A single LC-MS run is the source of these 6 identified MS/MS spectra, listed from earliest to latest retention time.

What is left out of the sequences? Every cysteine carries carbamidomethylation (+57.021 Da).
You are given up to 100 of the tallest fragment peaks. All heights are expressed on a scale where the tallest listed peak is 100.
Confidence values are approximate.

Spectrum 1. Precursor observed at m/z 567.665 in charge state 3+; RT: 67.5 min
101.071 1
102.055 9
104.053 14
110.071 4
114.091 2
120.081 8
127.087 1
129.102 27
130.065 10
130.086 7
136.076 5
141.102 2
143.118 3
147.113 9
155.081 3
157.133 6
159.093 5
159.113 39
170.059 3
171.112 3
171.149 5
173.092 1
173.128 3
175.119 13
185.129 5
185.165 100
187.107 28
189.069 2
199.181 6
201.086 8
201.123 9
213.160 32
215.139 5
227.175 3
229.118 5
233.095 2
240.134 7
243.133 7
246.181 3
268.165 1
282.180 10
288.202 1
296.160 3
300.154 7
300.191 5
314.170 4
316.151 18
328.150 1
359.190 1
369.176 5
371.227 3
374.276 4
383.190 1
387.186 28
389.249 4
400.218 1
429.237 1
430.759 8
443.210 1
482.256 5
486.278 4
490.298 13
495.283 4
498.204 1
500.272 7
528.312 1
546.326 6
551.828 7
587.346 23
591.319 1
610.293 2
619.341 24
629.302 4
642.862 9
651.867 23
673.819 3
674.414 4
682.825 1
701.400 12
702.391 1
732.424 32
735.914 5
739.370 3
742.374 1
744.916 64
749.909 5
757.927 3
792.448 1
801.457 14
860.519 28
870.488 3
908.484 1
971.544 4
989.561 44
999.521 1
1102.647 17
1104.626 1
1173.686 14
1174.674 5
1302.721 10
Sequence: VLSVEAIEKLETTLR (firm)
Formula: C75H133N19O25
Intensity explained: 78%
Stretches of unproven order: none
Peak assignments:
- immonium E, 102.055
- internal-AI-CO, 157.133
- internal-SV-CO, 159.113
- internal-EA-CO, 173.092
- internal-LS-CO, 173.128
- y1, 175.119
- internal-AI, 185.129
- a2, 185.165
- internal-SV, 187.107
- internal-EA, 201.086
- internal-LS, 201.123
- b2, 213.160
- internal-TL, 215.139
- internal-VE, 229.118
- internal-IE, 243.133
- b3-H2O, 282.180
- y2, 288.202
- internal-EAI-H2O, 296.160
- internal-VEA, 300.154
- b3, 300.191
- internal-EAI, 314.170
- internal-SVE, 316.151
- internal-IEK, 371.227
- internal-SVEA, 387.186
- y3, 389.249
- internal-LSVE, 429.237
- y7²⁺, 430.759
- internal-EAIE, 443.210
- y8-H2O²⁺, 486.278
- y4, 490.298
- y8²⁺, 495.283
- internal-EKLE, 500.272
- y9²⁺, 551.828
- y10²⁺, 587.346
- y5, 619.341
- y11-H2O²⁺, 642.862
- y11²⁺, 651.867
- y12²⁺, 701.400
- y6, 732.424
- y13-H2O²⁺, 735.914
- y13²⁺, 744.916
- y14-H2O²⁺, 792.448
- y14²⁺, 801.457
- y7, 860.519
- y8-H2O, 971.544
- y8, 989.561
- y9, 1102.647
- y10, 1173.686
- y11, 1302.721

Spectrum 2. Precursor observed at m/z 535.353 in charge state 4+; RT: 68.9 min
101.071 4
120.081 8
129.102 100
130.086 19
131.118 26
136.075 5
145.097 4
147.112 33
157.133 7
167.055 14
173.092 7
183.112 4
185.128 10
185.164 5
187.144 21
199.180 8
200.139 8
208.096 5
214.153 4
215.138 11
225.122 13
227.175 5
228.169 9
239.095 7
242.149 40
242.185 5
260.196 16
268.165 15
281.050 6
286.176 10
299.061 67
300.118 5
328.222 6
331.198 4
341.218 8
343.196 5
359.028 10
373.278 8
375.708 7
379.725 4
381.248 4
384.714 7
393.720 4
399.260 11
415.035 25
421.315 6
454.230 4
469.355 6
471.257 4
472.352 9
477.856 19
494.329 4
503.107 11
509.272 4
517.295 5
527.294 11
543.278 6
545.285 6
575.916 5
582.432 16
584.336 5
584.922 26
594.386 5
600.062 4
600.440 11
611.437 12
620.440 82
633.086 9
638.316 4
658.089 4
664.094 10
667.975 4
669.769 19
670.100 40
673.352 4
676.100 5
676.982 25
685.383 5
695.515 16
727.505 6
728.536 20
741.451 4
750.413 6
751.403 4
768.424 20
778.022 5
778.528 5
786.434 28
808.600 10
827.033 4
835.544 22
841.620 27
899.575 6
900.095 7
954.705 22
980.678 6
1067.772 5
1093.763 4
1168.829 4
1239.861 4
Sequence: IQVKDTTIATILLKKVLLK (firm)
Formula: C100H184N24O26
Intensity explained: 65%
Stretches of unproven order: I1-Q2, T10-I11
Peak assignments:
- immonium Q, 101.071
- y1-H2O, 129.102
- y1-NH3, 130.086
- internal-AT-CO, 145.097
- y1, 147.112
- internal-IA-CO, 157.133
- internal-AT, 173.092
- internal-IA, 185.128
- y3²⁺, 187.144
- internal-IL-CO, 199.180
- a2, 214.153
- internal-TI, 215.138
- b2-NH3, 225.122
- internal-IL, 227.175
- internal-VK, 228.169
- b2, 242.149
- y2-H2O, 242.185
- y2, 260.196
- internal-TIA-H2O, 268.165
- internal-TIA, 286.176
- internal-TIL, 328.222
- b3, 341.218
- b6²⁺, 343.196
- y3, 373.278
- b7-H2O²⁺, 384.714
- b7²⁺, 393.720
- internal-IATI, 399.260
- y7²⁺, 421.315
- internal-QVKD, 471.257
- y4, 472.352
- y8²⁺, 477.856
- b10-H2O²⁺, 527.294
- y10-H2O²⁺, 575.916
- b5, 584.336
- y10²⁺, 584.922
- y16³⁺, 600.062
- y5, 600.440
- y11-H2O²⁺, 611.437
- y11²⁺, 620.440
- y17³⁺, 633.086
- y12-H2O²⁺, 667.975
- y12²⁺, 676.982
- b6, 685.383
- y13²⁺, 727.505
- y6, 728.536
- b7-H2O, 768.424
- y14²⁺, 778.022
- y14²⁺ M+1, 778.528
- b7, 786.434
- y15-NH3²⁺, 827.033
- y15²⁺, 835.544
- y7, 841.620
- y8, 954.705
- y10, 1168.829
- y11, 1239.861

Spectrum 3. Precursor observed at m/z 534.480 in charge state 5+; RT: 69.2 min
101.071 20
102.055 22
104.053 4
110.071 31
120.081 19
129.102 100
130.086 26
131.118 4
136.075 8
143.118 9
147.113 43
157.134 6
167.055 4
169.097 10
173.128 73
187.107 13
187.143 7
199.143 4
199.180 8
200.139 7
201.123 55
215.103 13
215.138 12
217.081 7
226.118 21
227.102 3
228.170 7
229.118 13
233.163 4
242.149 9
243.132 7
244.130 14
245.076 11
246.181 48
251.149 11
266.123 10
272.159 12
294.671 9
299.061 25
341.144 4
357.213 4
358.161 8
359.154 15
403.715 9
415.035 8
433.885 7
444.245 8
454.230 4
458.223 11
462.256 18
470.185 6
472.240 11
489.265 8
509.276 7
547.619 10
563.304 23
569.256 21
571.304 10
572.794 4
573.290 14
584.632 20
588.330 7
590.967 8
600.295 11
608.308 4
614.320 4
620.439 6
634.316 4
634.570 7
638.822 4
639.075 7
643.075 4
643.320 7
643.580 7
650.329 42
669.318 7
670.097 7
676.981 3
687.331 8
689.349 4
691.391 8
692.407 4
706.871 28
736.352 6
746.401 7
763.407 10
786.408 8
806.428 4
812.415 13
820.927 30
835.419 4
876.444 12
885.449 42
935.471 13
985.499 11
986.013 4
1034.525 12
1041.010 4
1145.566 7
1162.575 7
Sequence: VDKDLQSLEDILHQVEN[Deamidated]KTSEVK (firm)
Formula: C114H190N30O43
Intensity explained: 72%
Stretches of unproven order: V1-D2, K3-D4, S20-E21
Peak assignments:
- immonium Q, 101.071
- immonium E, 102.055
- immonium H, 110.071
- y1-H2O, 129.102
- y1-NH3, 130.086
- y1, 147.113
- internal-SL-CO, 173.128
- a2, 187.107
- internal-SL, 201.123
- b2, 215.103
- internal-LE-CO, 215.138
- internal-SE, 217.081
- y2-H2O, 228.170
- internal-DL, 229.118
- internal-LQ, 242.149
- internal-LE, 243.132
- internal-DK, 244.130
- internal-ED, 245.076
- y2, 246.181
- internal-LH, 251.149
- internal-HQ, 266.123
- y3-H2O, 357.213
- internal-LED, 358.161
- internal-DKD, 359.154
- y7²⁺, 403.715
- y11³⁺, 433.885
- y4-H2O, 444.245
- b4, 458.223
- y4, 462.256
- internal-DKDL, 472.240
- y13³⁺, 509.276
- y14³⁺, 547.619
- y5, 563.304
- b5, 571.304
- y10-H2O²⁺, 572.794
- y10-NH3²⁺, 573.290
- y11²⁺, 650.329
- y6, 691.391
- y12²⁺, 706.871
- y13²⁺, 763.407
- b7, 786.408
- y7, 806.428
- y14-NH3²⁺, 812.415
- y14²⁺, 820.927
- y15-H2O²⁺, 876.444
- y15²⁺, 885.449
- y8, 935.471
- y17²⁺, 985.499
- y9, 1034.525
- y18-NH3²⁺, 1041.010
- y10-NH3, 1145.566
- y10, 1162.575

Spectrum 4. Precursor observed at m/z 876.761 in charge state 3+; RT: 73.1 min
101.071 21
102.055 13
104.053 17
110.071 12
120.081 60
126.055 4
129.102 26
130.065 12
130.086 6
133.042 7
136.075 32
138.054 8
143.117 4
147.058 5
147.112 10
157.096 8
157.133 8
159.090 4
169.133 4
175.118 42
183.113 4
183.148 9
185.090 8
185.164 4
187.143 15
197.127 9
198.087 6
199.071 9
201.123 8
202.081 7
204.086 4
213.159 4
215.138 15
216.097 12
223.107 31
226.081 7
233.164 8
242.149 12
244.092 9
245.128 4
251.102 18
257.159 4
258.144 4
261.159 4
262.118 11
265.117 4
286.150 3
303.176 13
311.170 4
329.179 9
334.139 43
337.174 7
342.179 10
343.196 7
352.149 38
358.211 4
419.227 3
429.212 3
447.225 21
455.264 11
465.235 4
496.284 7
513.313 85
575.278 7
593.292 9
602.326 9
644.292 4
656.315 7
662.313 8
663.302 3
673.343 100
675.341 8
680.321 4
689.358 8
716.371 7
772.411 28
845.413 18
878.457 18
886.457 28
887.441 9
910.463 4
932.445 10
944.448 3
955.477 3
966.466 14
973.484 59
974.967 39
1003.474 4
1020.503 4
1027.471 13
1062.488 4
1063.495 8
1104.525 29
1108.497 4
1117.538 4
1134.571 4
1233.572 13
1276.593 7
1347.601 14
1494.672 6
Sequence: SYTLQSPPFLFNEMSNVCPIQR (firm)
Formula: C117H178N30O35S2
Intensity explained: 79%
Stretches of unproven order: S1-Y2, P7-L10, P19-I20
Peak assignments:
- immonium Q, 101.071
- immonium E, 102.055
- immonium M, 104.053
- immonium F, 120.081
- immonium C(cam), 133.042
- immonium Y, 136.075
- internal-SP-CO, 157.096
- y1, 175.118
- internal-SP, 185.090
- internal-TL-CO, 187.143
- internal-TL-H2O, 197.127
- internal-QS-H2O, 198.087
- internal-SN, 202.081
- internal-TL, 215.138
- internal-QS, 216.097
- a2, 223.107
- internal-NE-H2O, 226.081
- internal-FL-CO, 233.164
- internal-LQ, 242.149
- internal-NE, 244.092
- internal-PF, 245.128
- b2, 251.102
- y4²⁺, 257.159
- internal-FL, 261.159
- internal-FN, 262.118
- internal-YT, 265.117
- y2-NH3, 286.150
- y2, 303.176
- internal-LQS-H2O, 311.170
- internal-LQS, 329.179
- b3-H2O, 334.139
- y5²⁺, 337.174
- internal-PPF, 342.179
- internal-TLQ, 343.196
- b3, 352.149
- internal-PFL, 358.211
- internal-SPPF, 429.212
- b4-H2O, 447.225
- internal-PPFL, 455.264
- b4, 465.235
- y4-NH3, 496.284
- y4, 513.313
- b5-H2O, 575.278
- b5, 593.292
- y5-NH3, 656.315
- b6-H2O, 662.313
- b6-NH3, 663.302
- y5, 673.343
- b6, 680.321
- internal-PPFLFN, 716.371
- y6, 772.411
- y7, 886.457
- y8-H2O, 955.477
- y16-NH3²⁺, 966.466
- y8, 973.484
- y16²⁺, 974.967
- b9-H2O, 1003.474
- y9, 1104.525
- b10-NH3, 1117.538
- b10, 1134.571
- y10, 1233.572
- y11, 1347.601
- y12, 1494.672

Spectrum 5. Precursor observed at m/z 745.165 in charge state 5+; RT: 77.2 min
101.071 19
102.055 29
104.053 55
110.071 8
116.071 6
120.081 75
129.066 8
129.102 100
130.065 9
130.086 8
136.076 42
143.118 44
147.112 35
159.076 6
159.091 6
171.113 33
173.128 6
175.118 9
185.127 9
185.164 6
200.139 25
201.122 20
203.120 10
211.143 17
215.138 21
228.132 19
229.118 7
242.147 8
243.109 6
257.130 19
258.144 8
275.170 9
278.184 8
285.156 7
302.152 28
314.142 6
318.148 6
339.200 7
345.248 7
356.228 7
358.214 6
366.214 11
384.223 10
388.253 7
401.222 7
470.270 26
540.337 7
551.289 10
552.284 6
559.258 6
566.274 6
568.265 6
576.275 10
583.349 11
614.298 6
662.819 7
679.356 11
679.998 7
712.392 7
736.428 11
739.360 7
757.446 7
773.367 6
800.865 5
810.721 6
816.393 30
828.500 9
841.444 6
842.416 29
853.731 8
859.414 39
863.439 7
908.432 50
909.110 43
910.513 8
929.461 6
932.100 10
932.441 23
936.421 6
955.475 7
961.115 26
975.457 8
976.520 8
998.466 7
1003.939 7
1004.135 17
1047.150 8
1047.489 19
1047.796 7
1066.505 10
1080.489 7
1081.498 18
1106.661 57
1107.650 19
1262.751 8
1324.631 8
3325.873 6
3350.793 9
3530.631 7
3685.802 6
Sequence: GGKQVLEESAFEEMERDFQGVLHELSGDKSLEK (good)
Formula: C160H253N43O57S
Intensity explained: 43%
Stretches of unproven order: G1-V5, M14-E24, S26-E32
Peak assignments:
- immonium Q, 101.071
- immonium E, 102.055
- immonium M, 104.053
- immonium H, 110.071
- immonium F, 120.081
- y1-H2O, 129.102
- y2-NH3²⁺, 130.065
- y1-NH3, 130.086
- y1, 147.112
- y2-H2O, 258.144
- internal-QGV, 285.156
- internal-KQV, 356.228
- b5, 470.270
- b6, 583.349
- b7, 712.392
- y20³⁺, 773.367
- y21³⁺, 816.393
- b8, 841.444
- y22³⁺, 859.414
- y8, 863.439
- y23³⁺, 908.432
- y24³⁺, 932.100
- y24³⁺ M+1, 932.441
- y25³⁺, 961.115
- y9, 976.520
- y26³⁺, 1004.135
- y27³⁺, 1047.150
- y27³⁺ M+1, 1047.489

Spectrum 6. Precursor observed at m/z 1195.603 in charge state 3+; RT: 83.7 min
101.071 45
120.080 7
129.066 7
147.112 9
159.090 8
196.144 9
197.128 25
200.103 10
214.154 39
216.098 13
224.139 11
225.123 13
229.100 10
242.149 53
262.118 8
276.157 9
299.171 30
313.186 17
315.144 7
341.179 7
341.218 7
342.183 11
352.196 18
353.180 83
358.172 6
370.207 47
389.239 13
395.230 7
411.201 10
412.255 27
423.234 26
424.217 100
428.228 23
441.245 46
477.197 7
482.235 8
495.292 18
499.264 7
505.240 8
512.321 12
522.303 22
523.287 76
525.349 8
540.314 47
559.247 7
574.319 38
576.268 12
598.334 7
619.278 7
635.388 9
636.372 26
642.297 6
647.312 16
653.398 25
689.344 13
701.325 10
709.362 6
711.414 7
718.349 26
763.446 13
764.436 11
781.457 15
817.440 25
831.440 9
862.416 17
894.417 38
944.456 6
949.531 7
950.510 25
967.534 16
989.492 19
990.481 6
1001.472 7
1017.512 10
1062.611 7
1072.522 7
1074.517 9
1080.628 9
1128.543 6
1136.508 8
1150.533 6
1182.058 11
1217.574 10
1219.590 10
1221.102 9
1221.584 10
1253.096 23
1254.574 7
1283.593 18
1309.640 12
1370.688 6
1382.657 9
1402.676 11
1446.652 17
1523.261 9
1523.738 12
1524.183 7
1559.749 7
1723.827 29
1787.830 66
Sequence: QLQAVLQWIAASQFNVPMLYFM[Oxidation]GDKDGQLEK (firm)
Formula: C163H250N40O47S2
Intensity explained: 84%
Stretches of unproven order: Q1-L2, S12-Q13, F14-V16, P17-M18, G23-D24, G27-Q28
Peak assignments:
- a1, 101.071
- immonium F, 120.080
- y1, 147.112
- immonium W, 159.090
- internal-VP, 197.128
- internal-QA, 200.103
- a2, 214.154
- internal-SQ, 216.098
- b2-H2O, 224.139
- b2-NH3, 225.123
- internal-PM, 229.100
- b2, 242.149
- internal-FN, 262.118
- y2, 276.157
- internal-QAV, 299.171
- internal-LQA, 313.186
- internal-QW, 315.144
- internal-VLQ, 341.218
- internal-PML, 342.183
- b3-H2O, 352.196
- b3-NH3, 353.180
- internal-AASQ, 358.172
- b3, 370.207
- y3, 389.239
- internal-LQAV, 412.255
- b4-H2O, 423.234
- b4-NH3, 424.217
- internal-LQW, 428.228
- b4, 441.245
- internal-QWIA, 499.264
- a5, 512.321
- b5-H2O, 522.303
- b5-NH3, 523.287
- b5, 540.314
- y5, 574.319
- b6-H2O, 635.388
- b6-NH3, 636.372
- y11²⁺, 642.297
- b6, 653.398
- y6, 689.344
- b7-H2O, 763.446
- b7-NH3, 764.436
- b7, 781.457
- y7, 817.440
- y15-CH4SO²⁺, 862.416
- y15²⁺, 894.417
- b8-H2O, 949.531
- b8-NH3, 950.510
- b8, 967.534
- y9, 989.492
- b9-H2O, 1062.611
- y10-CH4SO, 1072.522
- y18²⁺, 1074.517
- b9, 1080.628
- y10, 1136.508
- y20²⁺, 1182.058
- y21²⁺, 1217.574
- y11-CH4SO, 1219.590
- y22²⁺, 1253.096
- y11, 1283.593
- y23²⁺, 1309.640
- y12-CH4SO, 1382.657
- y24²⁺, 1402.676
- y12, 1446.652
- y26²⁺, 1523.261
- y13, 1559.749
- y15-CH4SO, 1723.827
- y15, 1787.830

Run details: Sample from Homo sapiens. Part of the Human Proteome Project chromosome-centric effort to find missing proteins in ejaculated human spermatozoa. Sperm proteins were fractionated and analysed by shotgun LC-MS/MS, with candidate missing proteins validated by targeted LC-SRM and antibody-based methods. Conditions of this sample: material: ejaculated spermatozoa. Proteins were subjected to digestion with trypsin. The peptide ions were fragmented by HCD.